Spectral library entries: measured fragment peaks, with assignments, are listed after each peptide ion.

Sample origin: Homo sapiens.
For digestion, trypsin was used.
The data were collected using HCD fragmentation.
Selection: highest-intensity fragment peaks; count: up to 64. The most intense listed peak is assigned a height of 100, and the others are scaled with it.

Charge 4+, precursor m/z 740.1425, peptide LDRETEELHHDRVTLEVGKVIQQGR
peak 129.102 51.2
peak 175.119 10.9 <y1>
peak 186.124 37.6 <GK internal>
peak 232.141 6.7 <y2>
peak 308.171 8.2
peak 350.134 7.7
peak 360.199 13.3 <y3>
peak 414.755 8.9 <y7^2+>
peak 443.267 13.9 <y8^2+>
peak 471.231 5.5 <y4-NH3>
peak 488.257 53.2 <y4>
peak 492.800 13.1 <y9^2+>
peak 601.341 100.0 <y5>
peak 615.648 6.5 <b15^3+>
peak 649.328 5.6
peak 649.663 9.6
peak 654.829 18.4
peak 658.034 5.9 <y17^3+>
peak 658.660 27.9 <b16^3+>
peak 667.353 8.6
peak 683.366 11.5
peak 691.682 10.9 <b17^3+>
peak 700.410 87.2 <y6>
peak 710.696 6.7 <b18^3+>
peak 731.881 5.7
peak 735.891 13.2 <prec-NH3^4+>
peak 736.140 10.5 <prec-NH3^4+ iso1>
peak 736.390 13.7 <prec-NH3^4+ iso2>
peak 744.351 6.8 <b6>
peak 753.386 12.8 <b19^3+>
peak 753.722 20.9 <b19^3+ iso1>
peak 780.401 6.9
peak 780.741 14.2
peak 786.410 14.7 <b20^3+>
peak 786.746 26.5 <b20^3+ iso1>
peak 828.505 9.9 <y7>
peak 866.926 5.7
peak 868.501 5.6 <y8-NH3>
peak 873.385 12.3
peak 885.526 34.6 <y8>
peak 904.468 6.2
peak 905.462 6.5
peak 909.475 6.9 <b23^3+>
peak 918.016 7.9 <y16^2+>
peak 918.518 13.5 <y16^2+ iso1>
peak 922.967 12.0 <b15^2+>
peak 958.485 5.1 <a8>
peak 973.491 12.3
peak 978.973 6.8 <b16-NH3^2+>
peak 984.595 8.3 <y9>
peak 985.519 6.4
peak 986.472 12.6 <b8>
peak 987.049 5.1
peak 987.485 77.7 <b16^2+>
peak 1023.026 10.5
peak 1037.021 22.9 <b17^2+>
peak 1052.033 7.1
peak 1057.025 5.7 <b18-NH3^2+>
peak 1065.532 32.3 <b18^2+>
peak 1074.048 16.2
peak 1123.535 7.2 <b9>
peak 1129.579 10.8 <b19^2+>
peak 1171.594 16.4
peak 1375.622 9.6 <b11>
Posterior probability: 0.99

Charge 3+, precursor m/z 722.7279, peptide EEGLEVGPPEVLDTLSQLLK
peak 120.082 8.7
peak 129.103 11.2 <y1-H2O>
peak 130.087 25.7 <y1-NH3>
peak 133.087 9.1
peak 136.076 9.4
peak 143.119 8.6
peak 147.114 41.6 <y1>
peak 173.130 10.3 <LS-CO internal>
peak 201.125 12.4 <LS internal>
peak 215.141 8.8 <TL internal>
peak 227.104 9.0 <PE internal>
peak 229.120 16.1 <EV internal>
peak 241.084 14.1 <b2-H2O>
peak 243.135 15.6 <LE internal>
peak 259.094 8.8 <b2>
peak 260.198 29.0 <y2>
peak 298.105 10.8 <b3-H2O>
peak 300.157 12.5 <EGL internal>
peak 305.993 12.7
peak 312.157 10.1
peak 316.116 9.5 <b3>
peak 324.157 19.4 <PPE internal>
peak 329.183 11.9 <LSQ internal>
peak 337.024 64.7
peak 373.283 19.4 <y3>
peak 381.179 24.8 <GPPE internal>
peak 383.195 45.1 <EVGP internal>
peak 411.190 42.0 <b4-H2O>
peak 423.228 9.6 <PPEV internal>
peak 429.201 10.3 <b4>
peak 480.250 34.8
peak 490.302 9.4
peak 501.344 19.9 <y4>
peak 532.986 14.0
peak 534.356 22.7
peak 535.358 60.9
peak 540.233 34.8 <b5-H2O>
peak 550.353 19.5
peak 551.354 49.5
peak 556.325 29.2
peak 558.245 18.8 <b5>
peak 579.318 10.1
peak 588.376 100.0 <y5>
peak 593.334 16.1
peak 627.361 20.7
peak 639.302 16.0 <b6-H2O>
peak 651.338 10.0 <PPEVLD internal>
peak 657.311 36.2 <b6>
peak 696.325 9.6 <b7-H2O>
peak 701.460 43.0 <y6>
peak 706.374 15.7
peak 708.364 17.9
peak 714.330 12.4 <b7>
peak 740.444 8.6
peak 802.509 45.6 <y7>
peak 899.522 15.3 <y8-H2O>
peak 917.537 99.8 <y8>
peak 926.510 8.8
peak 1012.616 15.0 <y9-H2O>
peak 1030.620 44.8 <y9>
peak 1037.483 36.5 <b10>
peak 1129.690 9.8 <y10>
peak 1136.551 30.5 <b11>
peak 1355.787 9.9 <y12>
Posterior probability: 0.99